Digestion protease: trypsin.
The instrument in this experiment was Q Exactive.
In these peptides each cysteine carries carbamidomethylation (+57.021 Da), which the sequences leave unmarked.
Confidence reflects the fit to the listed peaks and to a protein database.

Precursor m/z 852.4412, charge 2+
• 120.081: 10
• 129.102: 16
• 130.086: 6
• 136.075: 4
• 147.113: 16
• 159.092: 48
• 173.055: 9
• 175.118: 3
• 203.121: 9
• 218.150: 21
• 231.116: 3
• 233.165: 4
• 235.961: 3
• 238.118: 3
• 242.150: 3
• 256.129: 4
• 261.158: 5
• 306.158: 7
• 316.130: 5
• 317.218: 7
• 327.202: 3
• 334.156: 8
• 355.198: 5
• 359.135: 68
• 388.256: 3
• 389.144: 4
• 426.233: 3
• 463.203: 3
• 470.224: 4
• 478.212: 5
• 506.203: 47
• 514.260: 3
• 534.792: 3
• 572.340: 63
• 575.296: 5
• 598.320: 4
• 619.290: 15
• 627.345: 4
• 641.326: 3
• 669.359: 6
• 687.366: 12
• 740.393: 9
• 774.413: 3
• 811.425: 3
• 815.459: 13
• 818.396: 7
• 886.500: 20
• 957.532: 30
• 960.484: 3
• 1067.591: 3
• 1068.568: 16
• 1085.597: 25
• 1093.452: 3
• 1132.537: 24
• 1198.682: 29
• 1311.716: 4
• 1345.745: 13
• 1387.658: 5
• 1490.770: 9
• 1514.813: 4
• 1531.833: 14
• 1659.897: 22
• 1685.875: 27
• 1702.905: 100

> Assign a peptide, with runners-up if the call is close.
#1 [Carbamyl]-EWFLQAAKDPSAVAK	highly likely

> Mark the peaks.
120.08 [F immonium]; 129.10 [y1-H2O]; 130.09 [y1-NH3]; 147.11 [y1]; 159.09 [W immonium]; 173.06 [b1]; 218.15 [y2]; 233.17 [internal-FL-CO]; 238.12 [internal-PSA-H2O]; 242.15 [internal-LQ]; 256.13 [internal-PSA]; 261.16 [internal-FL]; 306.16 [internal-WF-CO]; 317.22 [y3]; 334.16 [internal-WF]; 355.20 [internal-PSAV]; 359.14 [b2]; 388.26 [y4]; 426.23 [internal-PSAVA]; 478.21 [a3]; 506.20 [b3]; 534.79 [y11-NH3²⁺]; 572.34 [y6]; 575.30 [internal-WFLQ]; 619.29 [b4]; 669.36 [y7-H2O]; 687.37 [y7]; 815.46 [y8]; 886.50 [y9]; 957.53 [y10]; 1067.59 [y11-H2O]; 1068.57 [y11-NH3]; 1085.60 [y11]; 1132.54 [b9]; 1198.68 [y12]; 1345.75 [y13]; 1387.66 [b12]; 1514.81 [y14-NH3]; 1531.83 [y14]

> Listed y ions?
y1, y2, y3, y4, y6, y7, y8, y9, y10, y11, y12, y13 and y14.

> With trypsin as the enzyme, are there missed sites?
1: after K8.

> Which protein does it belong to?
Glucose-6-phosphate isomerase (Gpi, Q6P6V0), residues 227 to 241.